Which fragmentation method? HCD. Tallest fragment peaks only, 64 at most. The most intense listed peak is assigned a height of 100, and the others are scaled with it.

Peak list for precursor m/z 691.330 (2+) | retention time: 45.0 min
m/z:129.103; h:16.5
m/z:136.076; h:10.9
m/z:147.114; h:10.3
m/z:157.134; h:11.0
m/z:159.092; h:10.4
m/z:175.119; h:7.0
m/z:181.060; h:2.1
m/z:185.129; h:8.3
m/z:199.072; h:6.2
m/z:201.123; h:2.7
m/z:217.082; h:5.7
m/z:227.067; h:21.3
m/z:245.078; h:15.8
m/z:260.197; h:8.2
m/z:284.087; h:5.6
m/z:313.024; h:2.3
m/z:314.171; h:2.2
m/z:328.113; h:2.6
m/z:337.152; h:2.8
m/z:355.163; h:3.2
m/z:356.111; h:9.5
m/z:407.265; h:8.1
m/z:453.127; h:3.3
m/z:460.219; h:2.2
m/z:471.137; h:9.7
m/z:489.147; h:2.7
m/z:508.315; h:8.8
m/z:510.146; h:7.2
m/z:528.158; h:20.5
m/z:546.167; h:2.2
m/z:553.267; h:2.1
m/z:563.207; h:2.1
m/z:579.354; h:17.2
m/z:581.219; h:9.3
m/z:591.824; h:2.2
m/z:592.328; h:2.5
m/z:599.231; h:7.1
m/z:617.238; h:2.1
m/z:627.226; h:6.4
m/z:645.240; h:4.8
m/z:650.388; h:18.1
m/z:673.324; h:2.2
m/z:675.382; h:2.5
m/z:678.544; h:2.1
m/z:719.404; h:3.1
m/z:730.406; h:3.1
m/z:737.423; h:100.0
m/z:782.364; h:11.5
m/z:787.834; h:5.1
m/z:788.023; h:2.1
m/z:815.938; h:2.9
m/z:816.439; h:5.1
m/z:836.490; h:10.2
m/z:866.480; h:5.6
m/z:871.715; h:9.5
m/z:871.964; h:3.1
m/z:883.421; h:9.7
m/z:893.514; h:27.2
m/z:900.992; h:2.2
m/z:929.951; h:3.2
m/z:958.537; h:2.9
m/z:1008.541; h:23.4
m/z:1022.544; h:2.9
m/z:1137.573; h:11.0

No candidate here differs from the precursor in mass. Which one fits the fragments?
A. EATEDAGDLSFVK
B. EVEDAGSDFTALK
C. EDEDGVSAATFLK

Answer: C, EDEDGVSAATFLK. Match counts for b and y ions: 2 for A, 3 for B and 15 for C.

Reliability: 0.99
What each peak is: y1 (147.11); y2 (260.20); y3 (407.27); y4 (508.32); y5 (579.35); y6 (650.39); y7 (737.42); y8 (836.49); y9 (893.51); y10 (1008.54); y11 (1137.57); b2 (245.08); b4 (489.15); b5 (546.17); b6 (645.24); y1-18 (129.10); y7-18 (719.40); b2-18 (227.07); b3-18 (356.11); b4-18 (471.14); b5-18 (528.16); b6-18 (627.23); a2 (217.08)